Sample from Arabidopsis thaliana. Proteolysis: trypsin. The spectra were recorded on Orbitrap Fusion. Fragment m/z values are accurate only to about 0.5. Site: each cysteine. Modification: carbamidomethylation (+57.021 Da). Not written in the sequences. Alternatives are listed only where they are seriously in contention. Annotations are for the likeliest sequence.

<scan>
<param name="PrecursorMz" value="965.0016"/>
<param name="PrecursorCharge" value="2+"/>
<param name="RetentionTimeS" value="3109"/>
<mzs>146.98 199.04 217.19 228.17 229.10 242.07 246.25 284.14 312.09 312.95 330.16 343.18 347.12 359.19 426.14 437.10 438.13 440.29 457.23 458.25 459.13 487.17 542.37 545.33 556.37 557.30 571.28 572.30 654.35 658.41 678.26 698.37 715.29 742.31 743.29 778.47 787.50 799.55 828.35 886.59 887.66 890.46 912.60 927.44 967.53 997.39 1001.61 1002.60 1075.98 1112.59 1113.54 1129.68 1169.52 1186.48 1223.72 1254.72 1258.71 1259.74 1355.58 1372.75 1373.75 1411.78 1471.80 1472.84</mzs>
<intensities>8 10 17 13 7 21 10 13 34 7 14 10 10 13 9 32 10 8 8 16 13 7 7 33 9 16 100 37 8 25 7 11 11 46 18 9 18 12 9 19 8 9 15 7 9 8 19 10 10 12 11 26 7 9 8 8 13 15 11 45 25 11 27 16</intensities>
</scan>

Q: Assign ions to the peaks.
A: 1372.75 y11; 312.09 b3-H2O; 545.33 y4; 1471.80 y12; 1129.68 y9; 1373.75 y11 isotope; 658.41 y5; 886.59 y7; 1001.61 y8; 787.50 y6; 217.19 b2; 557.30 b5; 1472.84 y12 isotope; 458.25 b4; 330.16 b3; 228.17 y2-H2O; 1258.71 y10; 359.19 y3; 1112.59 y9-NH3; 199.04 b2-H2O; 1002.60 y8 isotope; 246.25 y2; 556.37 y9-H2O^2+; 440.29 b4-H2O; 887.66 y7 isotope; 146.98 y1; 654.35 b6-NH3

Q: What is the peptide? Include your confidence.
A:
1. DTLQVNEQDVELWIVK: almost certain, 99%